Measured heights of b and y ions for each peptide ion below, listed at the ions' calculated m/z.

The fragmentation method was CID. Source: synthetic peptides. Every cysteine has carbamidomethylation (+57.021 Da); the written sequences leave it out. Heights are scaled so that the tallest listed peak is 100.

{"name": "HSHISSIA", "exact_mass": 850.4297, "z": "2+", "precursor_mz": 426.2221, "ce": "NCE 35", "ms2": [[762.389, 2, "b7"], [714.378, 4, "y7"], [649.305, 11, "b6"], [627.346, 1, "y6"], [562.273, 16, "b5"], [490.287, 6, "y5"], [475.241, 13, "b4"], [381.698, 100, "b7++"], [377.203, 6, "y4"], [362.157, 4, "b3"], [325.156, 26, "b6++"], [314.177, 3, "y6++"], [290.171, 6, "y3"], [281.640, 42, "b5++"], [238.124, 1, "b4++"], [225.098, 2, "b2"], [203.139, 6, "y2"]]}

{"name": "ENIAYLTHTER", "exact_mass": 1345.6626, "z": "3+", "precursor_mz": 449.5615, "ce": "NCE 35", "ms2": [[919.463, 1, "y7"], [805.409, 1, "b7"], [756.400, 1, "y6"], [704.361, 1, "b6"], [643.316, 1, "y5"], [609.317, 1, "y10++"], [586.783, 1, "b10++"], [552.296, 8, "y9++"], [542.268, 1, "y4"], [522.261, 1, "b9++"], [495.754, 41, "y8++"], [471.738, 1, "b8++"], [460.235, 49, "y7++"], [428.214, 1, "b4"], [405.209, 1, "y3"], [378.704, 100, "y6++"], [357.177, 1, "b3"], [322.162, 8, "y5++"], [304.162, 1, "y2"], [271.638, 2, "y4++"], [244.093, 1, "b2"], [203.108, 1, "y3++"], [175.119, 1, "y1"]]}

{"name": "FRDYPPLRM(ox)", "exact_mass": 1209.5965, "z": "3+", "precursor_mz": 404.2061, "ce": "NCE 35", "ms2": [[792.407, 1, "y6"], [776.373, 1, "b6"], [679.320, 2, "b5"], [629.344, 2, "y5"], [582.267, 33, "b4"], [532.291, 72, "y4"], [532.271, 72, "y8++"], [523.283, 2, "b8++"], [454.221, 1, "y7++"], [445.232, 2, "b7++"], [435.238, 9, "y3"], [419.204, 1, "b3"], [396.707, 1, "y6++"], [388.690, 12, "b6++"], [340.164, 100, "b5++"], [322.154, 3, "y2"], [315.176, 20, "y5++"], [304.177, 1, "b2"], [291.637, 3, "b4++"], [266.649, 5, "y4++"], [218.123, 1, "y3++"], [210.106, 1, "b3++"], [166.053, 1, "y1"]]}

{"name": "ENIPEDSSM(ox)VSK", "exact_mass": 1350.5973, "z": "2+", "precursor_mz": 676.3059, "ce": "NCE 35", "ms2": [[1205.499, 1, "b11"], [1118.467, 2, "b10"], [1108.519, 2, "y10"], [1019.399, 1, "b9"], [995.435, 100, "y9"], [898.382, 2, "y8"], [872.363, 1, "b8"], [785.331, 1, "b7"], [769.340, 6, "y7"], [698.299, 1, "b6"], [654.313, 5, "y6"], [611.785, 1, "y11++"], [583.272, 1, "b5"], [567.281, 2, "y5"], [554.763, 6, "y10++"], [498.221, 77, "y9++"], [480.249, 2, "y4"], [454.230, 1, "b4"], [449.695, 1, "y8++"], [385.173, 1, "y7++"], [357.177, 11, "b3"], [333.213, 1, "y3"], [327.660, 1, "y6++"], [244.093, 6, "b2"], [234.145, 1, "y2"]]}

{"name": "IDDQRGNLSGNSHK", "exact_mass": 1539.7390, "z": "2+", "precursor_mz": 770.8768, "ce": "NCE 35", "ms2": [[1427.662, 1, "y13"], [1394.641, 6, "b13"], [1312.635, 1, "y12"], [1257.582, 13, "b12"], [1197.608, 1, "y11"], [1170.550, 9, "b11"], [1069.550, 1, "y10"], [1056.507, 3, "b10"], [999.485, 7, "b9"], [913.449, 9, "y9"], [912.453, 12, "b8"], [856.427, 1, "y8"], [799.369, 4, "b7"], [742.384, 3, "y7"], [714.335, 5, "y13++"], [697.824, 31, "b13++"], [685.326, 3, "b6"], [656.821, 75, "y12++"], [629.300, 10, "y6"], [629.295, 10, "b12++"], [628.305, 4, "b5"], [599.308, 100, "y11++"], [585.779, 1, "b11++"], [542.268, 5, "y5"], [535.279, 7, "y10++"], [528.757, 1, "b10++"], [500.246, 1, "b9++"], [485.247, 1, "y4"], [472.204, 1, "b4"], [457.228, 1, "y9++"], [428.717, 1, "y8++"], [400.188, 1, "b7++"], [371.204, 2, "y3"], [344.145, 1, "b3"], [284.172, 3, "y2"], [229.118, 1, "b2"]]}

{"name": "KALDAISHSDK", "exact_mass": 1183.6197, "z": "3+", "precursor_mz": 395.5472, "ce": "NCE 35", "ms2": [[923.495, 1, "b9"], [872.411, 5, "y8"], [836.462, 1, "b8"], [757.384, 2, "y7"], [699.404, 2, "b7"], [686.347, 3, "y6"], [612.372, 6, "b6"], [573.263, 38, "y5"], [528.770, 61, "y10++"], [519.764, 100, "b10++"], [499.287, 24, "b5"], [493.251, 20, "y9++"], [486.231, 15, "y4"], [462.251, 5, "b9++"], [436.709, 9, "y8++"], [428.250, 11, "b4"], [418.735, 2, "b8++"], [379.196, 31, "y7++"], [350.205, 7, "b7++"], [349.172, 11, "y3"], [343.677, 6, "y6++"], [313.223, 2, "b3"], [306.689, 2, "b6++"], [287.135, 20, "y5++"], [262.140, 2, "y2"], [250.147, 5, "b5++"], [243.619, 10, "y4++"], [200.139, 1, "b2"], [175.090, 3, "y3++"], [157.115, 4, "b3++"], [147.113, 8, "y1"]]}

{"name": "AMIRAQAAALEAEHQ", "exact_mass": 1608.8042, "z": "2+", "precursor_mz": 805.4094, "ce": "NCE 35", "ms2": [[1538.774, 1, "y14"], [1463.742, 8, "b14"], [1407.734, 1, "y13"], [1326.683, 94, "b13"], [1294.650, 2, "y12"], [1197.641, 23, "b12"], [1138.549, 7, "y11"], [1126.604, 49, "b11"], [1067.512, 2, "y10"], [997.561, 32, "b10"], [939.453, 6, "y9"], [884.477, 27, "b9"], [868.416, 10, "y8"], [813.440, 12, "b8"], [797.379, 17, "y7"], [742.403, 28, "b7"], [732.375, 100, "b14++"], [726.342, 15, "y6"], [704.371, 7, "y13++"], [671.366, 10, "b6"], [663.845, 5, "b13++"], [647.829, 4, "y12++"], [613.258, 13, "y5"], [599.324, 6, "b12++"], [563.805, 8, "b11++"], [543.307, 5, "b5"], [534.259, 1, "y10++"], [499.284, 4, "b10++"], [484.215, 15, "y4"], [472.270, 5, "b4"], [470.230, 1, "y9++"], [442.742, 2, "b9++"], [413.178, 3, "y3"], [407.224, 1, "b8++"], [399.193, 1, "y7++"], [316.169, 1, "b3"], [284.135, 18, "y2"]]}

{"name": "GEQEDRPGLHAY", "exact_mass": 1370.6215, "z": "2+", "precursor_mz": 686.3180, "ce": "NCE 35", "ms2": [[1190.555, 1, "b11"], [1185.565, 2, "y10"], [1119.518, 5, "b10"], [1057.506, 6, "y9"], [982.459, 34, "b9"], [928.464, 9, "y8"], [869.375, 2, "b8"], [813.437, 24, "y7"], [812.353, 1, "b7"], [715.301, 20, "b6"], [657.336, 19, "y6"], [595.781, 95, "b11++"], [593.286, 18, "y10++"], [560.283, 100, "y5"], [560.263, 100, "b10++"], [559.199, 5, "b5"], [529.257, 3, "y9++"], [503.261, 5, "y4"], [491.733, 1, "b9++"], [464.735, 1, "y8++"], [444.173, 6, "b4"], [435.191, 1, "b8++"], [407.222, 1, "y7++"], [390.177, 12, "y3"], [358.154, 1, "b6++"], [329.171, 1, "y6++"], [315.130, 3, "b3"], [253.118, 2, "y2"], [187.071, 1, "b2"]]}

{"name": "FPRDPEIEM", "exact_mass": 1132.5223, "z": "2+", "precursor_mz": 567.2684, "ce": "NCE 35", "ms2": [[986.461, 2, "y8"], [984.479, 23, "b8"], [889.408, 2, "y7"], [855.436, 84, "b7"], [742.352, 23, "b6"], [733.307, 2, "y6"], [618.280, 8, "y5"], [613.309, 2, "b5"], [521.228, 4, "y4"], [516.257, 13, "b4"], [492.743, 100, "b8++"], [445.208, 2, "y7++"], [428.222, 14, "b7++"], [401.230, 2, "b3"], [392.185, 5, "y3"], [371.680, 5, "b6++"], [307.158, 1, "b5++"], [279.101, 12, "y2"], [245.128, 1, "b2"]]}

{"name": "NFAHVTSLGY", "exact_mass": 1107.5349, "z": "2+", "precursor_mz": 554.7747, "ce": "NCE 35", "ms2": [[994.499, 1, "y9"], [927.468, 71, "b9"], [870.447, 100, "b8"], [847.431, 33, "y8"], [776.394, 4, "y7"], [757.363, 16, "b7"], [670.331, 32, "b6"], [639.335, 3, "y6"], [569.283, 9, "b5"], [540.266, 7, "y5"], [497.753, 4, "y9++"], [470.215, 4, "b4"], [464.238, 24, "b9++"], [439.219, 22, "y4"], [435.727, 4, "b8++"], [424.219, 1, "y8++"], [352.187, 13, "y3"], [333.156, 2, "b3"], [285.145, 1, "b5++"], [262.119, 8, "b2"], [239.103, 69, "y2"], [182.081, 30, "y1"]]}

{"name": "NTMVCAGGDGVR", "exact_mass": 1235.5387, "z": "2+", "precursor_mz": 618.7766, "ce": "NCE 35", "ms2": [[1122.503, 1, "y11"], [1062.434, 9, "b11"], [1021.455, 32, "y10"], [963.366, 2, "b10"], [906.344, 6, "b9"], [890.415, 63, "y9"], [791.346, 100, "y8"], [791.317, 100, "b8"], [734.296, 4, "b7"], [677.275, 10, "b6"], [631.316, 27, "y7"], [606.237, 11, "b5"], [561.755, 12, "y11++"], [560.279, 34, "y6"], [511.231, 21, "y10++"], [503.257, 12, "y5"], [446.236, 34, "y4"], [446.207, 34, "b4"], [396.177, 1, "y8++"], [347.138, 23, "b3"], [331.209, 7, "y3"], [316.162, 1, "y7++"], [274.187, 1, "y2"], [216.098, 12, "b2"], [175.119, 1, "y1"]]}

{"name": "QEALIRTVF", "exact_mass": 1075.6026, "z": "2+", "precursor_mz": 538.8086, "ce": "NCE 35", "ms2": [[948.551, 1, "y8"], [911.531, 9, "b8"], [819.509, 25, "y7"], [812.462, 4, "b7"], [748.472, 13, "y6"], [711.415, 5, "b6"], [635.388, 56, "y5"], [555.314, 5, "b5"], [522.303, 51, "y4"], [474.779, 1, "y8++"], [456.269, 100, "b8++"], [442.230, 49, "b4"], [410.258, 2, "y7++"], [406.735, 5, "b7++"], [374.739, 4, "y6++"], [366.202, 2, "y3"], [356.211, 1, "b6++"], [329.146, 24, "b3"], [318.197, 1, "y5++"], [265.155, 3, "y2"], [258.108, 10, "b2"], [166.086, 15, "y1"]]}